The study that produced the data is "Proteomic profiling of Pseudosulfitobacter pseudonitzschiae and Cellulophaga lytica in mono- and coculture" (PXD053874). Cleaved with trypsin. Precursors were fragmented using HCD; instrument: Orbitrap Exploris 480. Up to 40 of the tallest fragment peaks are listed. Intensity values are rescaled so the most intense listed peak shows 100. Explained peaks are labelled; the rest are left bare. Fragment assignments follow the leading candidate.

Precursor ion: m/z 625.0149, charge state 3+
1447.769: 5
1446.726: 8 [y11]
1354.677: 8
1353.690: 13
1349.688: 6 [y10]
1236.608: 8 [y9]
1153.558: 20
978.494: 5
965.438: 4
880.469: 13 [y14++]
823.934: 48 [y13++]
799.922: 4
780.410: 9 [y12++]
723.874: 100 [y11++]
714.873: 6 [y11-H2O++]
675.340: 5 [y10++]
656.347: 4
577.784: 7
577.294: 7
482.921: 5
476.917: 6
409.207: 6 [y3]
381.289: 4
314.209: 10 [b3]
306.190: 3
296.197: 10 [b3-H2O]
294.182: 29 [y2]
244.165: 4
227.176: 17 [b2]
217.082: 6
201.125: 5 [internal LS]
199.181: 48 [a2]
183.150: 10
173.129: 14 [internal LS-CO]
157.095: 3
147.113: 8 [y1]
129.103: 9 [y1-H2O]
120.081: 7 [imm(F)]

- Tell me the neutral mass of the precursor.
  That works out to 1872.023 Da: (m/z − 1.00728) × 3.

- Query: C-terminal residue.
  Lysine [K].

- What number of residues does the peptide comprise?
  It contains 15 residues.

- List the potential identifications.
  LLSLPIEELRNWDFK
Probability correct: 99%

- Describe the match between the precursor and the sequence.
  Referenced to the computed m/z of 625.0121, the error is +4.4 ppm.

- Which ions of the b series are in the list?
  b2 and b3.

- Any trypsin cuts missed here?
  The sequence shows 1: after R10.

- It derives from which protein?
  Glutaryl-7-aminocephalosporanic-acid acylase (Celly_0876, F0RD21, Cellulophaga lytica), residues 522 to 536.